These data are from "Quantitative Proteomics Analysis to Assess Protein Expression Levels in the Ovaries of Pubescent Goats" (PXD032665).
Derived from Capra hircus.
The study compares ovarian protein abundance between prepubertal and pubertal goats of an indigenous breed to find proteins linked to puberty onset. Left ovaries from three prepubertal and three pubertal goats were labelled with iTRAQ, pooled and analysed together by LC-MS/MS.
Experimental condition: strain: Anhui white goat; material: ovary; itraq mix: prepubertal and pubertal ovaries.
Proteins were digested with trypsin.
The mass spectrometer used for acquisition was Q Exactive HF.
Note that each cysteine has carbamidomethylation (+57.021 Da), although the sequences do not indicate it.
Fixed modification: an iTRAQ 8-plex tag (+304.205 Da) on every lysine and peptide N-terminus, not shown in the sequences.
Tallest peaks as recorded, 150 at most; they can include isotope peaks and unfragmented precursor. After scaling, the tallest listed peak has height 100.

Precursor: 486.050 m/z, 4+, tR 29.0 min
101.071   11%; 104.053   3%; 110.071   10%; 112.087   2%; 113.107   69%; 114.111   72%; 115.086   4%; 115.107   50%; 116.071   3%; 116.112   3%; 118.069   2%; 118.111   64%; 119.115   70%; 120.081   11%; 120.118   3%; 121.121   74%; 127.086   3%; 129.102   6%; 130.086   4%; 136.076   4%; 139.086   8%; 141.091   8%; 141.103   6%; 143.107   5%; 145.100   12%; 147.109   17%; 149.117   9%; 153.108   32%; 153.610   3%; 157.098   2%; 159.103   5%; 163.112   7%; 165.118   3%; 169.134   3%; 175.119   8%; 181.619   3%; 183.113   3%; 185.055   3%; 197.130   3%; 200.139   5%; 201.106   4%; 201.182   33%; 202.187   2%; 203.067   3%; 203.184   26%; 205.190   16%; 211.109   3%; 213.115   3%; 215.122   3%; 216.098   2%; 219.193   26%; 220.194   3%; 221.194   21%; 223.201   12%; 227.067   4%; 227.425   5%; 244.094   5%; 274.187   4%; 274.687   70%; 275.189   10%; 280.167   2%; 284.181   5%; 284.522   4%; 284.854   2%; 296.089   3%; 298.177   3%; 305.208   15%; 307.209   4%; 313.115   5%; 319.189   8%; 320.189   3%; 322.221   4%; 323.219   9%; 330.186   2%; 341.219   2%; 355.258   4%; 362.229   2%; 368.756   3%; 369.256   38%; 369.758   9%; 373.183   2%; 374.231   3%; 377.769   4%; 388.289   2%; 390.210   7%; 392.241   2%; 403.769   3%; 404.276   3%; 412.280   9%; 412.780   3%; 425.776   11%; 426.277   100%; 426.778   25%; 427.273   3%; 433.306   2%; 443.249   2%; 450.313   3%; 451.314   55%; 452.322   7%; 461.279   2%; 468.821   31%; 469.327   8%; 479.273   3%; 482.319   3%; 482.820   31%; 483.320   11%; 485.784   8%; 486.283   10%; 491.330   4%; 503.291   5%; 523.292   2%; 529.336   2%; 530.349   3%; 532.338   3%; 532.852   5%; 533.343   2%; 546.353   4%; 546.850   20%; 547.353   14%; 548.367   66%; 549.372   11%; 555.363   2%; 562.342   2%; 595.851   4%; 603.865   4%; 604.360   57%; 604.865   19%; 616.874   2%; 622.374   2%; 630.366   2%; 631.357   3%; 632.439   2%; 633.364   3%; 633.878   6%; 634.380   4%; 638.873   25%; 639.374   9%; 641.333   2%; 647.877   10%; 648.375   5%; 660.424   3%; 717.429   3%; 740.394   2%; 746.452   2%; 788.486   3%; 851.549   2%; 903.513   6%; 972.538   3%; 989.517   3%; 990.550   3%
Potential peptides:
  KNIQDSVPK (confidence 99%)
Mods: only the fixed ones
Formula: C65[13C]21H149N22[15N]3O24
Cleavages seen: 8 of 8
Precursor neutral mass: 1940.171 Da
Stretches of unproven order: none
Peak assignments:
ion	m/z
imm(Q)	101.071
reporter ion	113.107
reporter ion	114.111
reporter ion	115.107
reporter ion	116.112
reporter ion	118.111
reporter ion	119.115
reporter ion	120.118
reporter ion	121.121
y2^2	274.687
y2^2+i	275.189
cleaved tag	305.208
b1^2	369.256
b1^2+i	369.758
b2^2	426.277
b2^2+i	426.778
y1-18	433.306
y1	451.314
y1+i	452.322
b3^2	482.820
b3^2+i	483.320
b4^2	546.850
b4^2+i	547.353
y2	548.367
y2+i	549.372
b5-17^2	595.851
b5^2	604.360
b5^2+i	604.865
b6-18^2	638.873
b6-18^2+i	639.374
b6^2	647.877
b6^2+i	648.375
b2	851.549